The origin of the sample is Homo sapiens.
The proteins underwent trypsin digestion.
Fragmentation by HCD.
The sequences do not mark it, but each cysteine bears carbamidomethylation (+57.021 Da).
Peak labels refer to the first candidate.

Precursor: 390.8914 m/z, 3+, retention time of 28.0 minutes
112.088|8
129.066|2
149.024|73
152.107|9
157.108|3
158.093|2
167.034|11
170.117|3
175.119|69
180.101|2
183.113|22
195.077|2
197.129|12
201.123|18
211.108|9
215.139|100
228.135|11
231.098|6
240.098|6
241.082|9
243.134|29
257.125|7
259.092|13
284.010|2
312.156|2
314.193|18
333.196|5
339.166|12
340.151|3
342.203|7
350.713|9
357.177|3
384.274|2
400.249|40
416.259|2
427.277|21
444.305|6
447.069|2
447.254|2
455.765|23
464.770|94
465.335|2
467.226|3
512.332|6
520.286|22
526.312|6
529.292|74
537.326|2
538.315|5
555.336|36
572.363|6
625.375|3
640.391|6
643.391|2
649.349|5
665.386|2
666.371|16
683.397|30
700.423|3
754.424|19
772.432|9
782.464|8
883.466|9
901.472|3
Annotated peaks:
175.12: y1
444.31: y3
572.36: y4
700.42: y5
350.71: y5^2+
400.25: y6^2+
464.77: y7^2+
529.29: y8^2+
243.13: b2
157.11: y1-H2O
158.09: y1-NH3
314.19: y2-NH3
427.28: y3-NH3
555.34: y4-NH3
683.40: y5-NH3
342.20: y5-NH3^2+
782.46: y6-NH3
455.77: y7-H2O^2+
520.29: y8-H2O^2+
215.14: a2
228.14: int(VQ)
231.10: int(EE-CO)
241.08: int(EE-H2O)
257.13: int(QQ)
259.09: int(EE)
339.17: int(EVQ-H2O)
357.18: int(EVQ)
526.31: int(QQLR)
112.09: Imm-R-NH3
Peptide call: LEEVQQLRR, very strong
Mods: none
Elemental formula: C49H87N17O16
Calculated monoisotopic mass: 1169.6517 Da
Share of listed intensity explained: 70%
Protein match: Centrosomal protein of 85 kDa (CEP85, Q6P2H3)
Position in protein: 730-738
Taxon: Homo sapiens
Stretches of unproven order: L7-R8